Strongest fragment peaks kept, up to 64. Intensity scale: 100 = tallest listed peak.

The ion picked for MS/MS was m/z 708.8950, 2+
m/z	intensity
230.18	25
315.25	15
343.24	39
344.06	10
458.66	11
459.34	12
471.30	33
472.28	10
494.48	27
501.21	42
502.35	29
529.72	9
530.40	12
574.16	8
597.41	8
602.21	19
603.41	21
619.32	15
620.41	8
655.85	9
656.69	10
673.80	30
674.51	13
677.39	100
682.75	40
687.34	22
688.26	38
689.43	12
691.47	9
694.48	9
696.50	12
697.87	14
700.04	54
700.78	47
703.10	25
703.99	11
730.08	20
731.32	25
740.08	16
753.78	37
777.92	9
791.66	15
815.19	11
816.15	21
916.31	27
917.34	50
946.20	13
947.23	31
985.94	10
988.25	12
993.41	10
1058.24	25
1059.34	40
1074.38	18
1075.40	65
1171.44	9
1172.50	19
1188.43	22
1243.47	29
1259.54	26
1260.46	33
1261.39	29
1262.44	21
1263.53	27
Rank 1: [TMT6plex]-LQMQGEAALAR 50% / [TMT6plex]-LQMQGEAAIAR 50%
Observed mass: 1415.775 Da
What each peak is for the first candidate:
p-H2O 2+: 700.04
p-NH3 2+: 700.78
y5: 501.21
b1: 343.24
b2: 471.30
b6: 916.31
y7: 687.34
b3: 602.21
y10: 1074.38
a1: 315.25
y9: 946.20
y8: 815.19
b2 M+1: 472.28
b9: 1171.44
a3: 574.16

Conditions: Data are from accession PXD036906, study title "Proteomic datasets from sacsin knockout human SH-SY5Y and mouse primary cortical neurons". Material from Mus musculus was analysed. The proteins had been digested by trypsin. Note that fragmentation was by CID. The fragment scans are low resolution (about ±0.5 m/z).